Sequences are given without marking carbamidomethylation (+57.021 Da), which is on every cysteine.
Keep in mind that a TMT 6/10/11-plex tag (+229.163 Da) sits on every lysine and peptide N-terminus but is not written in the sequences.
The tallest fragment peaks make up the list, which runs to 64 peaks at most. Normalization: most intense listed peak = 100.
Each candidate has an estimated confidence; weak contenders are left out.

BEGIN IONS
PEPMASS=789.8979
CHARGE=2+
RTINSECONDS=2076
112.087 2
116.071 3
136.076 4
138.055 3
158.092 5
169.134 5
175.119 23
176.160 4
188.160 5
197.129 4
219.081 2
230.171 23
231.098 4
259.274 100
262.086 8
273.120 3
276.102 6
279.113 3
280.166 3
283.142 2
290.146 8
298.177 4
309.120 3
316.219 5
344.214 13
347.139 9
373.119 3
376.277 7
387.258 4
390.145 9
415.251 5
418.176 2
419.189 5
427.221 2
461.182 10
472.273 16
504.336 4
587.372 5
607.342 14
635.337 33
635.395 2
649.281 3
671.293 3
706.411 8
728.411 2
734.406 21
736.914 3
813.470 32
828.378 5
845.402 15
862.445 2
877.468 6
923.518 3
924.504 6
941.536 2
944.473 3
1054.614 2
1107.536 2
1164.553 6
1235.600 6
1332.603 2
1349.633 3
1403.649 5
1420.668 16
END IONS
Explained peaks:
- R-NH3 immonium, 112.087
- Y immonium, 136.076
- y1-NH3, 158.092
- y1, 175.119
- cleaved tag, 230.171
- y2-NH3, 273.120
- internal-PVT-H2O, 280.166
- y2, 290.146
- internal-PVT, 298.177
- a1, 316.219
- b1, 344.214
- a2, 387.258
- b2, 415.251
- y3, 419.189
- internal-PVTE, 427.221
- b3, 472.273
- a4, 607.342
- b4, 635.337
- y5, 649.281
- internal-PVTEED, 671.293
- a5, 706.411
- b5, 734.406
- y7-NH3, 828.378
- y7, 845.402
- y8, 944.473
- y9, 1107.536
- y10, 1164.553
- y11, 1235.600
Candidate peptides:
1. NAGYVPVTEEDR [near certain]
Calculated mass: 1577.7888 Da
Mass error: -4.8 ppm
Share of listed intensity explained: 46%
Backbone bonds with an ion: 9 of 11
Protein match: Surfactin synthase subunit 2 (srfAB, Q04747)
Protein positions: 637-648
Precursor neutral mass: 1577.781 Da
Order not fixed by the main ion series: P6-V7, T8-E9

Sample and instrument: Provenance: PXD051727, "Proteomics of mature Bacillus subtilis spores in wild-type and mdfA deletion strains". The origin of the sample is Bacillus subtilis PY79. Sample details: strain: PY79; material: mature spores; extract: high pH reversed-phase peptide fraction; fraction: 1. The proteins were cleaved with trypsin. Tandem mass spectra were obtained on Orbitrap Fusion.